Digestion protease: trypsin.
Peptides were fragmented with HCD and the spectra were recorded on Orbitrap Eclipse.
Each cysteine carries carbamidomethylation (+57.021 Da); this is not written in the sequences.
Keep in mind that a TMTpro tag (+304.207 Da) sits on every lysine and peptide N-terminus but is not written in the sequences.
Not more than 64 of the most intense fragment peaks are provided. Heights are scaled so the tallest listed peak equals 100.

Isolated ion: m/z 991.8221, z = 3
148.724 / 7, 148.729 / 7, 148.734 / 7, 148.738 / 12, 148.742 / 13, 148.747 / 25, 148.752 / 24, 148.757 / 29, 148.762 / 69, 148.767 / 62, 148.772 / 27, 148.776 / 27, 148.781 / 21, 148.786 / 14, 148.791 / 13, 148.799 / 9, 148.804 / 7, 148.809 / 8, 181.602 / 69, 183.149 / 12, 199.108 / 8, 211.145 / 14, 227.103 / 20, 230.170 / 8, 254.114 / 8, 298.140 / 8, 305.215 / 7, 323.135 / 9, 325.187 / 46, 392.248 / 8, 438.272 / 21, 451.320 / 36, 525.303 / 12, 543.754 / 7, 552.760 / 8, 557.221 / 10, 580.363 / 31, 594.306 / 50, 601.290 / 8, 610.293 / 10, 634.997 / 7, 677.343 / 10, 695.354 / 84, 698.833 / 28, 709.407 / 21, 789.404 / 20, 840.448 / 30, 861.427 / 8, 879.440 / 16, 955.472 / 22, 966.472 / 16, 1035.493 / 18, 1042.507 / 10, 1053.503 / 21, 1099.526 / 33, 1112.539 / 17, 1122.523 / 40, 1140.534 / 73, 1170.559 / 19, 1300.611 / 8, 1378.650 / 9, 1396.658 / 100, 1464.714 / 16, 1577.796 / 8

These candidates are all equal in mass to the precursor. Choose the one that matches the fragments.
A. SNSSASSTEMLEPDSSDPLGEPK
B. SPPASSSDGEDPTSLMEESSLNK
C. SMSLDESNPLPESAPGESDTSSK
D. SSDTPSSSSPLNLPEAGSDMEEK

Option: D; peptide: SSDTPSSSSPLNLPEAGSDMEEK. Matching b and y ions: 2 for A, 2 for B, 2 for C and 19 for D.

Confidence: 0.99
Peaks accounted for:
internal PL-CO: 183.149
internal TP: 199.108
internal PL: 211.145
internal PE: 227.103
internal PEA: 298.140
tag ion: 305.215
internal PLN: 325.187
b1: 392.248
internal PLNL: 438.272
y1: 451.320
internal PEAGSD: 557.221
y2: 580.363
b3: 594.306
b4-H2O: 677.343
b4: 695.354
y10++: 698.833
y3: 709.407
y4: 840.448
b6-H2O: 861.427
b6: 879.440
y5: 955.472
b7: 966.472
b8-H2O: 1035.493
y6: 1042.507
b8: 1053.503
y7: 1099.526
a9: 1112.539
b9-H2O: 1122.523
b9: 1140.534
y8: 1170.559
y10-H2O: 1378.650
y10: 1396.658
b12: 1464.714
b13: 1577.796